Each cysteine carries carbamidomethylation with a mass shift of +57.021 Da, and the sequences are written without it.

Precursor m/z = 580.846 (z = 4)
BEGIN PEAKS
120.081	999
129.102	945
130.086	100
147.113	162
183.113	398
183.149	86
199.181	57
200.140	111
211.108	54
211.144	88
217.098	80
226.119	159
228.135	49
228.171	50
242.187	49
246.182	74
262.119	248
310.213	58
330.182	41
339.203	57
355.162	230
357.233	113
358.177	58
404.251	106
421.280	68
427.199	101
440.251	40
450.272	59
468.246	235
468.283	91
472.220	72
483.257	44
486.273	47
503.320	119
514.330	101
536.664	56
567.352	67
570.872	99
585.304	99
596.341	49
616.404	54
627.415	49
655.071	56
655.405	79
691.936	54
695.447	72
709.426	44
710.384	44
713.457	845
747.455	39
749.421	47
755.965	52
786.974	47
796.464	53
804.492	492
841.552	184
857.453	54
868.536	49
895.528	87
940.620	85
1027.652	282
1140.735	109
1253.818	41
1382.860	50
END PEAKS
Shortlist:
* (pyro)-EVFNLKPQELISVKPIVSAVK, 0.99
Mods: cyclisation to pyroglutamate on the N-terminus; Chemical formula: C109H182N26O29; Calculated monoisotopic mass: 2319.3566 Da; Precursor neutral mass: 2319.355 Da
Annotation:
mz,ion
120.081,immonium F
129.102,y1-18
713.457,y7
183.113,a2
1027.652,y10
262.119,int(FN)
468.246,int(PQEL)
355.162,int(PQE)
841.552,y8
147.113,y1
226.119,int(PQ)
503.320,y5
357.233,y7(2+)
200.140,int(NL-28)
1140.735,y11
404.251,y4
514.330,y10(2+)
130.086,y1-17
570.872,y11(2+)
585.304,b5
468.283,int(PIVSA)
211.144,int(PI)
183.149,int(PI-28)
940.620,y9
655.405,y18(3+) 13C
246.182,y2
472.220,b4
695.447,y7-18
421.280,y8(2+)
567.352,int(PIVSAV)
310.213,int(PIV)
358.177,b3
655.071,y18(3+)
616.404,y6
691.936,y13(2+)
211.108,b2
755.965,y14(2+)
1382.860,y13
228.171,y2-18
868.536,y16(2+)
627.415,y12(2+)
242.187,int(LK)
228.135,int(NL)
483.257,int(KPQE)
330.182,a3
1253.818,y12
747.455,y14-17(2+)

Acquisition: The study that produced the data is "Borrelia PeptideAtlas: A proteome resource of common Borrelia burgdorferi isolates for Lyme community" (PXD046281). organism=Borreliella burgdorferi.